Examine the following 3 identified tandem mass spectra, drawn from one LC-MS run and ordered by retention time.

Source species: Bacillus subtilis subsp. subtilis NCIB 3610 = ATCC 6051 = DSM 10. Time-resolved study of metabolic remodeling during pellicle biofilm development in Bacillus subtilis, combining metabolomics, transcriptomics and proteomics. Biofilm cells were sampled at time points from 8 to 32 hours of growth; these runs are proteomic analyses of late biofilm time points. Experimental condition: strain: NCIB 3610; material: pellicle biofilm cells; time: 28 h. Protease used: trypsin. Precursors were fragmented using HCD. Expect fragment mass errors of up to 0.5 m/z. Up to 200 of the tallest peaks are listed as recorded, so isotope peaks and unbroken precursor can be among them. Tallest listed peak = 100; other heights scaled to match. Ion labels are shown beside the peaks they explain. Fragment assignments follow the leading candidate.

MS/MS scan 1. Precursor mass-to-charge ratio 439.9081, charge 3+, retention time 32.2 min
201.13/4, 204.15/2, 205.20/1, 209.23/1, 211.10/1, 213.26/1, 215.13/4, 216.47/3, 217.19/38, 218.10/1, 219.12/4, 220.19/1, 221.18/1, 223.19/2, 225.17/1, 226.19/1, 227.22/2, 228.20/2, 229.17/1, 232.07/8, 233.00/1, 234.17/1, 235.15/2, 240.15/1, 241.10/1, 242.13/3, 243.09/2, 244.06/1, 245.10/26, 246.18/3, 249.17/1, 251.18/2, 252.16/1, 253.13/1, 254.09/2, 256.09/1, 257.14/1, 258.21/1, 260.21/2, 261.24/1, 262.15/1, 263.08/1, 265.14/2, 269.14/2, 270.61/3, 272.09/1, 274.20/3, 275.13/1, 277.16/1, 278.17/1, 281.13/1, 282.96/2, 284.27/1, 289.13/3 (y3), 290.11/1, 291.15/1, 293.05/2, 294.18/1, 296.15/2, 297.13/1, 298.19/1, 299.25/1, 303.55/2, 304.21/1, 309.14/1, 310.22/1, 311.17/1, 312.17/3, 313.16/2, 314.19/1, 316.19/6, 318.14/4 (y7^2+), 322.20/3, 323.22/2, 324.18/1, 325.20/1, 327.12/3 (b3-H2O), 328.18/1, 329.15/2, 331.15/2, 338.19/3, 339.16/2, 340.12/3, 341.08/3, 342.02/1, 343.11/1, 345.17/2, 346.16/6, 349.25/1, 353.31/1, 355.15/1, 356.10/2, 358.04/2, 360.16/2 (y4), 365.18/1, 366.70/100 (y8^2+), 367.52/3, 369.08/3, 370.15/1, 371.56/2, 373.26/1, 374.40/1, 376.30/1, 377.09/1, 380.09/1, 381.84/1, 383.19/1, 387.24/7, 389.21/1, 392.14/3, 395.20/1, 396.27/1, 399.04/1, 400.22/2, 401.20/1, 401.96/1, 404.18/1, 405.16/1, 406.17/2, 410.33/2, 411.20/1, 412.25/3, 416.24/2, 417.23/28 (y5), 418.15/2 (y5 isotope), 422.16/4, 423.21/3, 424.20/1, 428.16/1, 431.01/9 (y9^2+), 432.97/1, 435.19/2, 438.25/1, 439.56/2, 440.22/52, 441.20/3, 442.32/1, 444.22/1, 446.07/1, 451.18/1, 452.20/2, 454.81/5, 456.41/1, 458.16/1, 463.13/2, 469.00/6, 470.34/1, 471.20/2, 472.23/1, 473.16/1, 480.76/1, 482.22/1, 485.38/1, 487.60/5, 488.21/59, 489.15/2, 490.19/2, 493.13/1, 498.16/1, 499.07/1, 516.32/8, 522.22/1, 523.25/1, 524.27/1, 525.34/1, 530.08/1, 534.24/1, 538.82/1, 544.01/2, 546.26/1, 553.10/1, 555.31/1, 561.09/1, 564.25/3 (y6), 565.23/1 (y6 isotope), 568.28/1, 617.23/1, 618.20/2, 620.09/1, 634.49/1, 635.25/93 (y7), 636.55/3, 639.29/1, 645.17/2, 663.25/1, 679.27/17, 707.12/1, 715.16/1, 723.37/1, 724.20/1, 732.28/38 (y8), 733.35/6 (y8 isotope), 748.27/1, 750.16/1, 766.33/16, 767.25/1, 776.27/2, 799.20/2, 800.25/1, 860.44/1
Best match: AC(cam)ILKPAFGAGGR
Estimated confidence: 98%
Could also be: none
Mass error: +0.1 ppm; Matched intensity: 37%; Source protein: Endospore coat-associated protein YheC (yheC, O07544); Observed mass: 1316.702 Da

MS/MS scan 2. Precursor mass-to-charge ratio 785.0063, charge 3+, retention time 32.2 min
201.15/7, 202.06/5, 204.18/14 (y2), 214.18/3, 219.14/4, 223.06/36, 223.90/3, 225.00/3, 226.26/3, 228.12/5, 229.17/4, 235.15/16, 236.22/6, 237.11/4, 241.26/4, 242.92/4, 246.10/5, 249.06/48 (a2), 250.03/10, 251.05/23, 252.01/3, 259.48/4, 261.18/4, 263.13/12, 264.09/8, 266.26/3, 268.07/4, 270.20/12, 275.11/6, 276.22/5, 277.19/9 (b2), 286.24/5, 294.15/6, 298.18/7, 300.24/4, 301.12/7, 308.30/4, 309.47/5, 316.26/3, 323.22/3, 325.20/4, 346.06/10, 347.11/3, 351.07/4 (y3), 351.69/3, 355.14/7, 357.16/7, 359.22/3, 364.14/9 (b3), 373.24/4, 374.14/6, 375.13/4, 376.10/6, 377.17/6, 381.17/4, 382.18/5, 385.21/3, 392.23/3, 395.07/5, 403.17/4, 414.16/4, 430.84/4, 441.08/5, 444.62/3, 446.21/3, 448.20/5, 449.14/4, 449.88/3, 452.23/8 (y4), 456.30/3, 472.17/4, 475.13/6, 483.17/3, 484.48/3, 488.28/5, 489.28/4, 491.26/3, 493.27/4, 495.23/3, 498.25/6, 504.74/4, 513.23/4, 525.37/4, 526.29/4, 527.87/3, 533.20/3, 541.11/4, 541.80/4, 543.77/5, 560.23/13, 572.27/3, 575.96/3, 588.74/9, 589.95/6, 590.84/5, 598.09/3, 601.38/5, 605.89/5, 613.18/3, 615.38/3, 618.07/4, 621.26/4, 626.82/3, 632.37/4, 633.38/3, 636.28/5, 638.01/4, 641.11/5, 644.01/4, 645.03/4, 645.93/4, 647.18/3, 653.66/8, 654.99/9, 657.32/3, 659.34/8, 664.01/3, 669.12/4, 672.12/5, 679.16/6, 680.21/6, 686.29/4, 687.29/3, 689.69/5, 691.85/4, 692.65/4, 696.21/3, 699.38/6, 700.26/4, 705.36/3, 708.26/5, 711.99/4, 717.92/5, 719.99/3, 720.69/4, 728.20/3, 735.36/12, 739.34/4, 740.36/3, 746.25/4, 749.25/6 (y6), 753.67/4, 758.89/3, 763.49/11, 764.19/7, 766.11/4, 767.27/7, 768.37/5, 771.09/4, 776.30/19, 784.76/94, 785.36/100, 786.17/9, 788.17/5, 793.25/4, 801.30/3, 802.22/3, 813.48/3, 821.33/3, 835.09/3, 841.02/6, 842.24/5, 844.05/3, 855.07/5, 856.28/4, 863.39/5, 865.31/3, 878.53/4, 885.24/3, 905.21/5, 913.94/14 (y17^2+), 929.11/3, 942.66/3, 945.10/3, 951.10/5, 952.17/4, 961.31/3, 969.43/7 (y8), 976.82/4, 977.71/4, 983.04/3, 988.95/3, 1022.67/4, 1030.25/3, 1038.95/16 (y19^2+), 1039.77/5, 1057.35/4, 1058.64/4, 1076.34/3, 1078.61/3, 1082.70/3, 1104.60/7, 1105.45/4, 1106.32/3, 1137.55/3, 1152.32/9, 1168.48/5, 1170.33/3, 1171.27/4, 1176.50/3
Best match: YISYGSVGMHSSDGYC(cam)HTFGK
Estimated confidence: 99%
Could also be: none
Mass error: +1.3 ppm; Matched intensity: 11%; Source protein: Polyketide synthase PksM (pksM, P40872); Observed mass: 2351.997 Da

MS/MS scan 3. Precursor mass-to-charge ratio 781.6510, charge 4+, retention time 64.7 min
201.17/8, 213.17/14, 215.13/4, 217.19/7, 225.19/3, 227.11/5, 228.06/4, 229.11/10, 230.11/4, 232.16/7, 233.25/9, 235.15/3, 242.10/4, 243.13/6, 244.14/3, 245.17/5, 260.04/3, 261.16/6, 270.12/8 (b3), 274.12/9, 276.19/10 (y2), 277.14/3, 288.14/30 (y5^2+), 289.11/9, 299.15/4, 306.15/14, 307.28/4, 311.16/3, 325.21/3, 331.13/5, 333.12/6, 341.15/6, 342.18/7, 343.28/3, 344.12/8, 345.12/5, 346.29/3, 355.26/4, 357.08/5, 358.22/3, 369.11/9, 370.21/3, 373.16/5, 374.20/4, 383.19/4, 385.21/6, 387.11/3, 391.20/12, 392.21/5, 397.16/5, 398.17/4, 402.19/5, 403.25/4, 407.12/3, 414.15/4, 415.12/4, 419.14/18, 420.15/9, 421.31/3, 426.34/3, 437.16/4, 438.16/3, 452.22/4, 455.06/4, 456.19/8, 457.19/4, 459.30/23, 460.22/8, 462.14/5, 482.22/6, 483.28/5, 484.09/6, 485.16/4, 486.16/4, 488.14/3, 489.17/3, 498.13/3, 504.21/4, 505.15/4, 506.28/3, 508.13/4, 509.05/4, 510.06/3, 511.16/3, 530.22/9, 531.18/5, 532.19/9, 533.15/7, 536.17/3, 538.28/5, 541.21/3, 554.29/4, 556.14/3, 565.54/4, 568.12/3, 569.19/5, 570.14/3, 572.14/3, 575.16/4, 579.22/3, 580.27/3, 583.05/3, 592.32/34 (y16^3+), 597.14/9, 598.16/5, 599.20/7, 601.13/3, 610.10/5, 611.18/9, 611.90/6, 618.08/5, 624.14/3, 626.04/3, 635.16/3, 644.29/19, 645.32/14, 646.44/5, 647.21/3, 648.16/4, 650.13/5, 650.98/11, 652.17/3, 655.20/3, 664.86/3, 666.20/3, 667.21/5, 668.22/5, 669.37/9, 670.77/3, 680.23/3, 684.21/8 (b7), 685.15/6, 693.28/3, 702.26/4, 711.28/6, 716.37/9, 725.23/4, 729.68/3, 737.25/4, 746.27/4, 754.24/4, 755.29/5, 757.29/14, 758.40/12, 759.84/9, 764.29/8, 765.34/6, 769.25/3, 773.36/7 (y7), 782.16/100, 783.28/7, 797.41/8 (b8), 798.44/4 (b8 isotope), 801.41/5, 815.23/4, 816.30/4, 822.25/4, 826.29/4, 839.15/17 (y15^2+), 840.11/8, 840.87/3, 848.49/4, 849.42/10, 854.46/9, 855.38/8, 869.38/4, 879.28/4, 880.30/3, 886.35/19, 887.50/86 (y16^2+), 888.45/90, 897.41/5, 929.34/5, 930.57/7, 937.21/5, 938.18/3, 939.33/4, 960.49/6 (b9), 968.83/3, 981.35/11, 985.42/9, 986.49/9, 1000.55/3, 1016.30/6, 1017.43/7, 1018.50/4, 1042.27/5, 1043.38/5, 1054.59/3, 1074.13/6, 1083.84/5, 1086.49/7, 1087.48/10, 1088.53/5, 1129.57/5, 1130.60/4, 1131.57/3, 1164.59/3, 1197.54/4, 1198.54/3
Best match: VGLIDADIYGFSVPDMMGITVRPTIEGEK
Estimated confidence: 98%
Could also be: none
Mass error: +2.6 ppm; Matched intensity: 15%; Source protein: Iron-sulfur cluster carrier protein (salA, P50863); Observed mass: 3122.575 Da